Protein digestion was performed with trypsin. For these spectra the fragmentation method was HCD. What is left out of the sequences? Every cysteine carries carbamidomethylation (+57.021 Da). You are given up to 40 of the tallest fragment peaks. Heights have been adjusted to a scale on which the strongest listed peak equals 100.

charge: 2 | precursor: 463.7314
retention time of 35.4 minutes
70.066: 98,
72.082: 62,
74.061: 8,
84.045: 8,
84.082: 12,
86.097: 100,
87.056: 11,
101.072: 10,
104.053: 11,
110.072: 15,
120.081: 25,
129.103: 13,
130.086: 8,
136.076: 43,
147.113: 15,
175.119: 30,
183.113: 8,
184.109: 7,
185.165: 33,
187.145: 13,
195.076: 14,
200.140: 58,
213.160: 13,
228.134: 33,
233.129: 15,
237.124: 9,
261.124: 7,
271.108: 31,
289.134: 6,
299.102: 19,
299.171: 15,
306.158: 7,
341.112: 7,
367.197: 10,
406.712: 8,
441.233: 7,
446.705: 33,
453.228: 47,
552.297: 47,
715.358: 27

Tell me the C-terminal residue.
Residue: arginine (R).

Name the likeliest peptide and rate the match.
NPYVFMR
Estimated probability: 99%

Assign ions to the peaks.
immonium P (70.066), immonium V (72.082), a1 (87.056), immonium M (104.053), immonium F (120.081), immonium Y (136.076), y1 (175.119), a2 (184.109), b2-NH3 (195.076), internal PY-CO (233.129), internal PY (261.124), y2-NH3 (289.134), y2 (306.158), y6(2+) (406.712), y3 (453.228), y4 (552.297), y5 (715.358)

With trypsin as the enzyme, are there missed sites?
No missed sites.

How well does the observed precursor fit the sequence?
That is an error of +0.3 ppm, since the calculated m/z is 463.7313.